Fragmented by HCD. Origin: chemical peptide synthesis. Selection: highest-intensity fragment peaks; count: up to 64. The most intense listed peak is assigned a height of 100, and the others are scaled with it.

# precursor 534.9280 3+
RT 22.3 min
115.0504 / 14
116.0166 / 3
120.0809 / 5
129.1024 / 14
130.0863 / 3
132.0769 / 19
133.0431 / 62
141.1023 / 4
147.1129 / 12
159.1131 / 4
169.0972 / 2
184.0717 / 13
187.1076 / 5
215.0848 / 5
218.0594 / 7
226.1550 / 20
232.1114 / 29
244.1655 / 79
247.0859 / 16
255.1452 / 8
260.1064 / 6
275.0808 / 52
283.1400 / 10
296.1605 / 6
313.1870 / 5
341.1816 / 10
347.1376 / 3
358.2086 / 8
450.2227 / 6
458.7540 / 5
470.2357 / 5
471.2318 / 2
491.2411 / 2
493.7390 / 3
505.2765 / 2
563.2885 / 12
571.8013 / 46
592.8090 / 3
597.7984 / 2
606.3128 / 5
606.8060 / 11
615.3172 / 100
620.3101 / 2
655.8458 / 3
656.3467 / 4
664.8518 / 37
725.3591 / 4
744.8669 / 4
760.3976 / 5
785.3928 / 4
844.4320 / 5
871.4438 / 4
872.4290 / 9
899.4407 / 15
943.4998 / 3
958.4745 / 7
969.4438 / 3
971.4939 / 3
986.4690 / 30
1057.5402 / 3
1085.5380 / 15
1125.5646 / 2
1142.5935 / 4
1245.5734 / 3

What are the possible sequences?
GGC[Carbamidomethyl]VSPERGPTFNPK
How sure: high, 99%

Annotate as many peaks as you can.
y1 147.1129
y2 244.1655
y3 358.2086
y4 505.2765
y7 760.3976
y8++ 458.7540
y10 1142.5935
y10++ 571.8013
y11++ 615.3172
y12++ 664.8518
y13++ 744.8669
b2 115.0504
b3 275.0808
b12 1245.5734
y1-H2O 129.1024
y1-NH3 130.0863
y2-H2O 226.1550
y3-NH3 341.1816
y10-NH3 1125.5646
y10-NH3++ 563.2885
y11-NH3++ 606.8060
y12-H2O++ 655.8458
a3 247.0859
int(VS-CO) 159.1131
int(VS-H2O) 169.0972
int(VS) 187.1076
int(GC[Carbamidomethyl]) 218.0594
int(C[Carbamidomethyl]V-CO) 232.1114
int(C[Carbamidomethyl]V) 260.1064
int(C[Carbamidomethyl]VS) 347.1376
int(SPER) 470.2357
Imm-F 120.0809
Imm-C(cam) 133.0431
y12-H2O++ iso1 656.3467

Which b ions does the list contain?
b2, b3 and b12.

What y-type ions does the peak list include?
y1, y2, y3, y4, y7, y8, y10, y11, y12 and y13.